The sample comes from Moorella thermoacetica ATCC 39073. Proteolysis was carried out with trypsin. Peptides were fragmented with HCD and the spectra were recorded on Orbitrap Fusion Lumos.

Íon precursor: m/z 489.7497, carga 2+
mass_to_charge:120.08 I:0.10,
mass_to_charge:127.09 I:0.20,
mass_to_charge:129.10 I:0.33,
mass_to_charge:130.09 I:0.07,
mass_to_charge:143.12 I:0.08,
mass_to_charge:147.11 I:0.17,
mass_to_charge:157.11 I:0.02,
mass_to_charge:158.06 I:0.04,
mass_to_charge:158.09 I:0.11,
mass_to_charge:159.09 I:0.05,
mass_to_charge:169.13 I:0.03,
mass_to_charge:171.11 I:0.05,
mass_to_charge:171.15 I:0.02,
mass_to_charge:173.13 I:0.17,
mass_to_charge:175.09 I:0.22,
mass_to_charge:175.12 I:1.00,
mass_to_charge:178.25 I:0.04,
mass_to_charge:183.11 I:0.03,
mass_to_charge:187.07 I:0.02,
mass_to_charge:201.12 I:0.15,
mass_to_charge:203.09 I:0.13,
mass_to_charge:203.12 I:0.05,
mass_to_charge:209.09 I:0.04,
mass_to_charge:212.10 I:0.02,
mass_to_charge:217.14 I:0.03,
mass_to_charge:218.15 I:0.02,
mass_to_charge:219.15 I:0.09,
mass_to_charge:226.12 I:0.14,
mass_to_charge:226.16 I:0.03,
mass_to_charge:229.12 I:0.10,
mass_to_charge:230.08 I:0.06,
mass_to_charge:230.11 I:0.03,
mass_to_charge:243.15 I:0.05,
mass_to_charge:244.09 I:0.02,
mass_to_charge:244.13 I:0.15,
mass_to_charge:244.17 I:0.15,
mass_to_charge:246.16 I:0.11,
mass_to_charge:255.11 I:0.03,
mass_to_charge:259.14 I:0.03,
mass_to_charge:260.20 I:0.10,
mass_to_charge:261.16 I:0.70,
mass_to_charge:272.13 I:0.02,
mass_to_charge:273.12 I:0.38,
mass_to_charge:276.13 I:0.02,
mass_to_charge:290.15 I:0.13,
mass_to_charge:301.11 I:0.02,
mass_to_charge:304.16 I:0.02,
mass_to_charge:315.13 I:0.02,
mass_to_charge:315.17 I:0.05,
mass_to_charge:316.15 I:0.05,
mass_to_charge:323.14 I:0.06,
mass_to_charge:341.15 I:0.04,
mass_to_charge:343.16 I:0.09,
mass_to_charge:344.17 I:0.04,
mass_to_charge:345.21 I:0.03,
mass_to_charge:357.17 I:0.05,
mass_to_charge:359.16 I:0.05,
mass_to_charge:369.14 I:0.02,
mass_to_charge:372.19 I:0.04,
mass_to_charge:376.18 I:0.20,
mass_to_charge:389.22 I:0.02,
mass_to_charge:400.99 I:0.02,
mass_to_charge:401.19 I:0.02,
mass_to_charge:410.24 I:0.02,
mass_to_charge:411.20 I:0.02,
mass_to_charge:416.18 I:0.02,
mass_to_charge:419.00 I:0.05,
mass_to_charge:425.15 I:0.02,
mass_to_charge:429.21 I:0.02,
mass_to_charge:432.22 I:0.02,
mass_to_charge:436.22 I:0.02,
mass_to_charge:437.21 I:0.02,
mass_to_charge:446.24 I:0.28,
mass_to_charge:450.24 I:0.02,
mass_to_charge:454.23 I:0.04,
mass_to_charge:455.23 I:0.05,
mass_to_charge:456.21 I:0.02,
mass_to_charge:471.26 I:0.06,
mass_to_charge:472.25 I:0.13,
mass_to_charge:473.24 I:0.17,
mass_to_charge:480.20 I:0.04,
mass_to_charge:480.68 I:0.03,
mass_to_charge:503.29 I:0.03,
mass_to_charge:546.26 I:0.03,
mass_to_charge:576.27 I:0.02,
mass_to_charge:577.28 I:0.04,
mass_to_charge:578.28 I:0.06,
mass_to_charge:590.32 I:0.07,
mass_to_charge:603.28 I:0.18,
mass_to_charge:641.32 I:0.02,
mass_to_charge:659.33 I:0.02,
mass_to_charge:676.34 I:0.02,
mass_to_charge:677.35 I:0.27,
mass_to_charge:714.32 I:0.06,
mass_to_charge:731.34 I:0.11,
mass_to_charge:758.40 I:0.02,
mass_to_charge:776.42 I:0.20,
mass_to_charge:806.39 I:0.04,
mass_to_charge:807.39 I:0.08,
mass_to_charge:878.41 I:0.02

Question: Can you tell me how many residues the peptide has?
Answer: The peptide is 10 residues long.

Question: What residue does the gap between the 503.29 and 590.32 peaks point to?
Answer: A gap of 87.03 fits serine (S), residue mass 87.03.

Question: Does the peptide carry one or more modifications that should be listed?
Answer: None to report.

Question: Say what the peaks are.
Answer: y1 +K (147.11), y2 +P (244.17), y3 +T (345.21), y5 +GT (503.29), y6 +S (590.32), y7 +S (677.35), y8 +V (776.42), y9 2+ +M (454.23), b2 +AM (203.09), y1-H2O (129.10), y1-NH3 (130.09), y2-H2O (226.16), y7-H2O (659.33), y8-H2O (758.40), a2 (175.09)

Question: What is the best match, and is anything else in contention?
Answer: AMVSSGTTPK
P(correct): 99%
Alternatives: nothing close

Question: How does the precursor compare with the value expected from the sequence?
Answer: The calculated value is m/z 489.7499, and the resulting error is -0.3 ppm.